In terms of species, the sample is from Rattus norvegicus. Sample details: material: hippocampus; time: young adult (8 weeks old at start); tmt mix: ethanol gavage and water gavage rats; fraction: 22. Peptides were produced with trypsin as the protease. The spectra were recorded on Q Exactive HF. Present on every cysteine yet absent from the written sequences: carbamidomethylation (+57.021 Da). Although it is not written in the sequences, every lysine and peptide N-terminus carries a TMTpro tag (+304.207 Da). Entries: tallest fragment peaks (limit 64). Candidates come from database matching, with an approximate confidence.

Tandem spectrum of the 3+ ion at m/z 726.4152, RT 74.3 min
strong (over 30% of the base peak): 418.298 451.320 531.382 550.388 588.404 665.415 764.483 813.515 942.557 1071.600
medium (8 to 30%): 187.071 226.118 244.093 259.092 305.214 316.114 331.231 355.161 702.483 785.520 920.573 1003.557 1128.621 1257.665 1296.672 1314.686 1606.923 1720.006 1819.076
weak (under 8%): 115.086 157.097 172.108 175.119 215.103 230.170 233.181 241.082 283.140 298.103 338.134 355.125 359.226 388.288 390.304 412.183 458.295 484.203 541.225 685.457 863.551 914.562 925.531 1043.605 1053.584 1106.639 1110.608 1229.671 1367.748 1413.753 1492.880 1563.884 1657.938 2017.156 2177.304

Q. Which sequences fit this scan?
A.
1. LLGPQEEGEGVVDVK | 0.99

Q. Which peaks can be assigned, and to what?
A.
ion	m/z
b(3)	588.404
y(4)	764.483
b(5)	813.515
y(3)	665.415
b(6)	942.557
y(1)	451.320
b(2)	531.382
y(2)	550.388
b(1)	418.298
b(7)	1071.600
b(10)	1314.686
b(8)	1128.621
int EG	187.071
y(6)	920.573
b(9)	1257.665
int PQ	226.118
int GEG	244.093
a(5)	785.520
intact tag	305.214
int PQE	355.161
int EEG	316.114
int EE	259.092
b(10)-H2O	1296.672
int EEG-H2O	298.103
a(1)	390.304
int GPQ	283.140
b(4)	685.457
y(5)	863.551
int EE-H2O	241.082
int GPQE	412.183
a(6)	914.562
b(6)-NH3	925.531
y(8)	1106.639
int PQEEG	541.225
b(7)-H2O	1053.584
a(7)	1043.605
b(8)-H2O	1110.608
int VD	215.103
int PQEE	484.203
a(9)	1229.671
b(11)	1413.753
int GV	157.097

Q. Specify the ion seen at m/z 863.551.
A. The peak at m/z 863.551 belongs to y(5), i.e. the last 5 residues (VVDVK), charge 1+.